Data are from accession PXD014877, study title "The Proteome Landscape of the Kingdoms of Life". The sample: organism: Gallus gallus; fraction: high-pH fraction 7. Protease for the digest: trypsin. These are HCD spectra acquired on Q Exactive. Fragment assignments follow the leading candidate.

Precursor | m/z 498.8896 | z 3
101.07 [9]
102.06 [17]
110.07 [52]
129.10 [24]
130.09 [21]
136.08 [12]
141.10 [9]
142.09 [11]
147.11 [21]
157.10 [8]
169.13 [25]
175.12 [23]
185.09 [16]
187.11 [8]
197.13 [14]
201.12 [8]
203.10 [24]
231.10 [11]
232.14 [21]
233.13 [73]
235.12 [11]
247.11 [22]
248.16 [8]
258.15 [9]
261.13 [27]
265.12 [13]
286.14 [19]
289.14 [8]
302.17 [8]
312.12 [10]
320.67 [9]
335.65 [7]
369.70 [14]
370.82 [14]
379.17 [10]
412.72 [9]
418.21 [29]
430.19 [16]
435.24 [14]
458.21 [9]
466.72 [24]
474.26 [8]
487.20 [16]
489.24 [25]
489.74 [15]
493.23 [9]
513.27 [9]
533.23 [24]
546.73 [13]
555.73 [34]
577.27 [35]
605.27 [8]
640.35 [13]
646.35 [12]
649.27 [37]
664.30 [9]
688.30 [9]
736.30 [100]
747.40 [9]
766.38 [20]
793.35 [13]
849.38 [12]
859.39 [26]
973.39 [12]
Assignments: y1 +R 175.12, y2 +G 232.14, y5 +GED 533.23, y6 2+ +H 335.65, y7 2+ +S 379.17, y9 +SE 973.39, y9 2+ 487.20, y10 2+ +H 555.73, y11 2+ +V 605.27, b3 +N[+0.9840]GL 286.14, y10-H2O 2+ 546.73, a3 258.15, E immonium 102.06, H immonium 110.07
Plausible peptides:
1) N[+0.9840]GLVHSESHGEDGR: very strong, 98%
Precursor mass error: -1.7 ppm
Explained intensity: 23%
Cleavages seen: 8 of 13
Organism: Gallus gallus
Stretches of unproven order: N1-L3, S6-E7, G10-D12